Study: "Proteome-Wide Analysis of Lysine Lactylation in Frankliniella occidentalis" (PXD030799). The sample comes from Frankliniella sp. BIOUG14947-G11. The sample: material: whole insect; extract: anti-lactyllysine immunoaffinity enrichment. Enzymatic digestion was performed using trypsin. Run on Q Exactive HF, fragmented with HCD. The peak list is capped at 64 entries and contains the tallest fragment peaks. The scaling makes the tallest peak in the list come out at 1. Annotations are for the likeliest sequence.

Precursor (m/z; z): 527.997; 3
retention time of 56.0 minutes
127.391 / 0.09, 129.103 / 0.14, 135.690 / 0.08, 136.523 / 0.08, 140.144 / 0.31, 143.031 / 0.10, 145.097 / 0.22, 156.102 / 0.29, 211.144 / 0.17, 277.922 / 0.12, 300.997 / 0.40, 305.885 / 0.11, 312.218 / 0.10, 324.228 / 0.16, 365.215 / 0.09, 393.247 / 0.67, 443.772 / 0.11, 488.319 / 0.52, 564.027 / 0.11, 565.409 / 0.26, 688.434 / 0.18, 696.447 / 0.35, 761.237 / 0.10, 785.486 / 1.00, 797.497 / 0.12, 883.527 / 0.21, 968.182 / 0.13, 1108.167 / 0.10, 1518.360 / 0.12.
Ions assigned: 488.319 = y4; 688.434 = y5; 785.486 = y6; 393.247 = y6++; 443.772 = y7++; 565.409 = b5; 696.447 = b6; 797.497 = b7; 211.144 = PL internal; 324.228 = PLI internal
Potential peptides: {"KPLILMTPK[Lactyl]SLLR": "low"}